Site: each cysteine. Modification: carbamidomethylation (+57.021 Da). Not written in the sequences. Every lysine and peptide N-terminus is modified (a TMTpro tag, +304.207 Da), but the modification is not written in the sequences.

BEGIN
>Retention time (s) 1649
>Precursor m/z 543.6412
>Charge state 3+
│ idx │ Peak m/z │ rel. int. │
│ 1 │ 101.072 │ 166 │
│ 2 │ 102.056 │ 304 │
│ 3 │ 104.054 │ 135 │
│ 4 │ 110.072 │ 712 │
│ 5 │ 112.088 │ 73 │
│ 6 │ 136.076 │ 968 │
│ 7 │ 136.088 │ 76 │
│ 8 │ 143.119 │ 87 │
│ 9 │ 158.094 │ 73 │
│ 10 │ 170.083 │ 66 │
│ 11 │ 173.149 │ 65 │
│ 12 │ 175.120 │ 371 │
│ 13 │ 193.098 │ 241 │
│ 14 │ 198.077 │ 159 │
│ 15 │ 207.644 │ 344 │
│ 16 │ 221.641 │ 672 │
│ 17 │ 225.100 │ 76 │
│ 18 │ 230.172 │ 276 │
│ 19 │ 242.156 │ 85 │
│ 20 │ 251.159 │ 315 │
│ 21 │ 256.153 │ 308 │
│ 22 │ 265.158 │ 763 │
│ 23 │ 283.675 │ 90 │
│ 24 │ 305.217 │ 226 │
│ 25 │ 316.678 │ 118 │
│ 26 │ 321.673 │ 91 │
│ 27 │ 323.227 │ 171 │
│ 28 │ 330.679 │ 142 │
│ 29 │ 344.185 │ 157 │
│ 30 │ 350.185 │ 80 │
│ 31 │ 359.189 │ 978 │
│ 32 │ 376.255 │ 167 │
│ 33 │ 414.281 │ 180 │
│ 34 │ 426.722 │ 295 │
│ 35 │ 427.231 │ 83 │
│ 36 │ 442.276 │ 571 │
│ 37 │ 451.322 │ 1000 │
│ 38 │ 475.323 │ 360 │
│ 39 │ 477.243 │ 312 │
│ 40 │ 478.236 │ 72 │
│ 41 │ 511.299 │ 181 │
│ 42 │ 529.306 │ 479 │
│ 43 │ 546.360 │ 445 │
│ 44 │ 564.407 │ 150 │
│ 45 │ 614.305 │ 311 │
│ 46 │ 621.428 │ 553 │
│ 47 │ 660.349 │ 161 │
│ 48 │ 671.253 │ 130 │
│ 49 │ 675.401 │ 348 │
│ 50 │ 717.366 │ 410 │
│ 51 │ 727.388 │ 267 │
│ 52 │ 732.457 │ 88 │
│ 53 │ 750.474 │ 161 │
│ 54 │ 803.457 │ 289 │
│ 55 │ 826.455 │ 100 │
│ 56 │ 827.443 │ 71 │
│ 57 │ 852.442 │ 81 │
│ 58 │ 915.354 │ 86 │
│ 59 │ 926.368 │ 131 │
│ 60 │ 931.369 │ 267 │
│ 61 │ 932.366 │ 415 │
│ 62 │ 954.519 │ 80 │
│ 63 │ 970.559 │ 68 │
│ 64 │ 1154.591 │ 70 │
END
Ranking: {"AVAEQVLHSQSR": "99%"}
Modified residues: only the fixed ones
Chemical formula: C63[13C]7H118N20[15N]2O22
Explained intensity: 28%
Cleavages seen: 9 of 11
Source protein: OTU domain-containing protein 4 (Otud4, B2RRE7)
Position in protein: 49-60
Species: Mus musculus
Neutral mass: 1627.902 Da
Residues whose order the peaks leave open: S9-S11
Peaks accounted for: {"101.072": "Q immonium", "102.056": "E immonium", "110.072": "H immonium", "112.088": "R-NH3 immonium", "158.094": "y1-NH3", "175.120": "y1", "305.217": "cleaved tag", "376.255": "b1", "475.323": "b2", "477.243": "y4", "546.360": "b3", "614.305": "y5", "675.401": "b4", "727.388": "y6", "803.457": "b5", "826.455": "y7", "954.519": "y8", "1154.591": "y10"}

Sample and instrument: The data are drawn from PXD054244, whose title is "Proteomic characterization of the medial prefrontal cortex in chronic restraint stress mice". The sample was taken from Mus musculus. Recorded for this sample: material: medial prefrontal cortex. Peptides were produced with trypsin as the protease. Analysis was carried out on Orbitrap Fusion Lumos.